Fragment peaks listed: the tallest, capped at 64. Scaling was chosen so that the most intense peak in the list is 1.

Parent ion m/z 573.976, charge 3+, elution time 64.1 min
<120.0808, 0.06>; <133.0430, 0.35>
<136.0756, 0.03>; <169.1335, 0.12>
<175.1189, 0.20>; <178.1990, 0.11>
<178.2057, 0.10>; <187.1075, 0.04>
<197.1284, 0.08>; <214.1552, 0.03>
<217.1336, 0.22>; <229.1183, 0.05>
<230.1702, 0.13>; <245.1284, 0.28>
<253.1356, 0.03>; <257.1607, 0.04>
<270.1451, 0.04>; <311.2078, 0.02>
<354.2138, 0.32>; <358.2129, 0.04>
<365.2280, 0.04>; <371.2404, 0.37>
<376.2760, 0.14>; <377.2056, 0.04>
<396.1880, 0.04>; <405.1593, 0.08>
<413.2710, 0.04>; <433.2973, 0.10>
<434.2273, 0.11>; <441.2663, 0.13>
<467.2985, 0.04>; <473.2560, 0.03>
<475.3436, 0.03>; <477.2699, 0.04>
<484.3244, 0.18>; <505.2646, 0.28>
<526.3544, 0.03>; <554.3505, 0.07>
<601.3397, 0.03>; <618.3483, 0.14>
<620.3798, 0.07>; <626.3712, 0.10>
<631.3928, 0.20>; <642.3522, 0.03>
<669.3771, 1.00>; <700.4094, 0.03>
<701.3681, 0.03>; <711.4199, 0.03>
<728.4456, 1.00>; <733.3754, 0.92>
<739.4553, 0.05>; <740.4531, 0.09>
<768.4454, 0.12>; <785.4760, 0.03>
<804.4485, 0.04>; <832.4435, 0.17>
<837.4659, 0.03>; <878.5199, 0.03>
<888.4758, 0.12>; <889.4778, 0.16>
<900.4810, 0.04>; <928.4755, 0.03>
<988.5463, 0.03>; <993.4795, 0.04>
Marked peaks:
175.12: y_1 +R
371.24: y_3 +PV
484.32: y_4 +I
631.39: y_5 +F
728.45: y_6 +P
888.48: y_7 +C[Carbamidomethyl]
377.21: b_1 +[TMT6plex]-M[Oxidation]
434.23: b_2 +G
505.26: b_3 +A
618.35: b_4 +L
733.38: b_5 +D
832.44: b_6 +V
257.16: y_2-NH3
354.21: y_3-NH3
467.30: y_4-NH3
711.42: y_6-NH3
441.27: b_3-CH4SO
554.35: b_4-CH4SO
669.38: b_5-CH4SO
768.45: b_6-CH4SO
928.48: b_7-CH4SO
477.27: a_3
804.45: a_6
169.13: int PV-CO
197.13: int PV
217.13: int PF-CO
229.12: int LD
245.13: int PF
358.21: int PFI
405.16: int C[Carbamidomethyl]PF
120.08: immonium F
133.04: immonium C(cam)
230.17: intact tag
ID: [TMT6plex]-M[Oxidation]GALDVC[Carbamidomethyl]PFIPVR 0.99
Mods: a TMT 6/10/11-plex tag on the N-terminus, oxidation on M1 and carbamidomethylation on C7
Explained intensity: 81%
Bond coverage: 11 of 12
Neutral mass: 1718.906 Da

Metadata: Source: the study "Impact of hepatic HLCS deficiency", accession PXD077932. Species sampled: Mus musculus. Protease: trypsin. MS instrument: Orbitrap Fusion Lumos | fragmentation: HCD.